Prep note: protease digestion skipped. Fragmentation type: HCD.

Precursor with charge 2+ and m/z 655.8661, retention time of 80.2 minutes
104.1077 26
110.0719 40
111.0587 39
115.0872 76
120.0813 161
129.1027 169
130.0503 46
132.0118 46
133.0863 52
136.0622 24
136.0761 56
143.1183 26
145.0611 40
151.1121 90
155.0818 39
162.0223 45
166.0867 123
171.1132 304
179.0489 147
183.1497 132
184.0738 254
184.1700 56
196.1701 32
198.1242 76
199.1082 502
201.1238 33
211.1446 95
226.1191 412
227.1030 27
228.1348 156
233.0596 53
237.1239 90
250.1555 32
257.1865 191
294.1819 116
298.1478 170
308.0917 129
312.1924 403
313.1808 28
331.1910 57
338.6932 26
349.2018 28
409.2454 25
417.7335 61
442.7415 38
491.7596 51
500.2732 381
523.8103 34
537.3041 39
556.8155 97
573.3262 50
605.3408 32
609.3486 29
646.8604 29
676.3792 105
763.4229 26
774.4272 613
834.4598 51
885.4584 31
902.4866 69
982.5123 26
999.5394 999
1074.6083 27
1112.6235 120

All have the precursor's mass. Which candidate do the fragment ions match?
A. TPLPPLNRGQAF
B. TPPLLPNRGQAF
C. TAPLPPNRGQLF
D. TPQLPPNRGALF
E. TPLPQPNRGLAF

E: TPLPQPNRGLAF. Matched b and y ions stand at 13 for A, 10 for B, 3 for C, 8 for D and 15 for E.

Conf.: high
Peak annotations: Imm-F = 120.0813, y1+ = 166.0867, a2+ = 171.1132, internal PL-CO = 183.1497, internal PQ-CO = 198.1242, b2+ = 199.1082, internal PL = 211.1446, internal PQ = 226.1191, y2+ = 237.1239, b3-H2O+ = 294.1819, b3+ = 312.1924, b4+ = 409.2454, y9-NH3++ = 491.7596, y9++ = 500.2732, b5+ = 537.3041, y10++ = 556.8155, b11++ = 573.3262, y11++ = 605.3408, internal PNRGLA = 609.3486, precursor-H2O++ = 646.8604, y7+ = 774.4272, y8-NH3+ = 885.4584, y8+ = 902.4866, y9-NH3+ = 982.5123, y9+ = 999.5394, b10+ = 1074.6083, y10+ = 1112.6235